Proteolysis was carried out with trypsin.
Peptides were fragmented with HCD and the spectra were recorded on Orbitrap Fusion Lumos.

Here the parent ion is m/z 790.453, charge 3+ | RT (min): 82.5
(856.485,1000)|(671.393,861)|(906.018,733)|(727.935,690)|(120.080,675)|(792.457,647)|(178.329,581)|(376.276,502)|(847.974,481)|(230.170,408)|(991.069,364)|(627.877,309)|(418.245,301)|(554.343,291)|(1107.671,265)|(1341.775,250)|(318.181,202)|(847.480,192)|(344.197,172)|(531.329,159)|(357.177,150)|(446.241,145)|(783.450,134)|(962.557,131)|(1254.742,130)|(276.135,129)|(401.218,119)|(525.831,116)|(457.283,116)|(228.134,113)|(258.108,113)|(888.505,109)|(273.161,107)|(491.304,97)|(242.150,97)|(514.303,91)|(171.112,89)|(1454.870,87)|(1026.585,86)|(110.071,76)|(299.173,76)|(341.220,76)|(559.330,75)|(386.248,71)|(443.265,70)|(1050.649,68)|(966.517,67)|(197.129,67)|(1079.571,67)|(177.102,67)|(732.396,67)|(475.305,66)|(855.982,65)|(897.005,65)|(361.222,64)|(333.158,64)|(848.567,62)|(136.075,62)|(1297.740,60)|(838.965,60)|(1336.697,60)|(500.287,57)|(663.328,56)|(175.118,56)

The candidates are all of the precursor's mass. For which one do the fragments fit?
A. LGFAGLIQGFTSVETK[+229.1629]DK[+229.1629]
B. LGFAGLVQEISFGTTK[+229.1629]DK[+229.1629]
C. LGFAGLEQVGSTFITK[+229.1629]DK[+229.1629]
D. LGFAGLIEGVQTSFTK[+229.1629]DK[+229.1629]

B - LGFAGLVQEISFGTTK[+229.1629]DK[+229.1629]. Matched ions (b and y): 12 for A, 24 for B, 14 for C and 12 for D.

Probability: 0.99
Annotated peaks: 120.08 is imm F | 171.11 is b2 | 228.13 is internal VQ | 230.17 is whole tag | 242.15 is internal AGL | 258.11 is internal QE | 276.14 is internal GFA | 318.18 is b3 | 333.16 is internal GFAG | 341.22 is internal LVQ | 357.18 is internal VQE | 376.28 is y1 | 418.25 is a5 | 446.24 is b5 | 475.31 is y4 2+ | 491.30 is y2 | 525.83 is y5 2+ | 531.33 is a6 | 554.34 is y6 2+ | 559.33 is b6 | 627.88 is y7 2+ | 671.39 is y8 2+ | 727.94 is y9 2+ | 783.45 is y10-H2O 2+ | 792.46 is y10 2+ | 847.48 is y11-H2O 2+ | 847.97 is y11-NH3 2+ | 848.57 is y3 | 856.49 is y11 2+ | 897.01 is y12-H2O 2+ | 906.02 is y12 2+ | 962.56 is y13 2+ | 991.07 is y14 2+ | 1026.59 is y15 2+ | 1050.65 is y5 | 1107.67 is y6 | 1254.74 is y7 | 1341.78 is y8 | 1454.87 is y9